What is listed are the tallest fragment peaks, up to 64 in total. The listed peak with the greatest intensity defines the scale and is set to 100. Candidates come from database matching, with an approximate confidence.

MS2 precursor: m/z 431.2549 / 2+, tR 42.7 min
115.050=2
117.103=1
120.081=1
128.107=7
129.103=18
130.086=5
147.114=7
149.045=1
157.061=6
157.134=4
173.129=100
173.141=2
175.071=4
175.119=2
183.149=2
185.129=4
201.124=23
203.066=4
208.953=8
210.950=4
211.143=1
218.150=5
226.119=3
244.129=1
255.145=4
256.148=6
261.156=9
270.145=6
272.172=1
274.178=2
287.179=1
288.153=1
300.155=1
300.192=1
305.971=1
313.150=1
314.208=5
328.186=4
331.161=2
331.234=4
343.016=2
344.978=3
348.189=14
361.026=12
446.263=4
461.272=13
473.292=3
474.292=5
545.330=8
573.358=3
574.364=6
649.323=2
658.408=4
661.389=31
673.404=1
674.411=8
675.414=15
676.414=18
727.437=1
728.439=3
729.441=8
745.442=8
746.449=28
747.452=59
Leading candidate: SISILSNK
Posterior probability: 99%
PTMs: none
Formula: C37H68N10O13
Theoretical neutral mass: 860.4967 Da
Precursor error: -1.7 ppm
Share of listed intensity explained: 45%
Backbone bonds with an ion: 6 of 7
Protein: histidine kinase (CD630_26370, Q182X0)
Protein positions: 309-316
Organism: Clostridioides difficile
Measured neutral mass: 860.495 Da
Order not fixed by the main ion series: S1-I2
Peaks accounted for:
m/z 129.103: y1-H2O
m/z 130.086: y1-NH3
m/z 147.114: y1
m/z 173.129: a2
m/z 201.124: b2
m/z 244.129: y2-NH3
m/z 261.156: y2
m/z 270.145: b3-H2O
m/z 288.153: b3
m/z 314.208: int. ISI
m/z 331.161: y3-NH3
m/z 348.189: y3
m/z 461.272: y4
m/z 661.389: y6

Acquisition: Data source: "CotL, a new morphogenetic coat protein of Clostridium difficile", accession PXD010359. Biological source: Clostridioides difficile 630. Experimental condition: strain: 630; material: spores; extract: total spore proteins, urea 8 M. The protease used was trypsin. Run on Q Exactive HF, fragmented with HCD.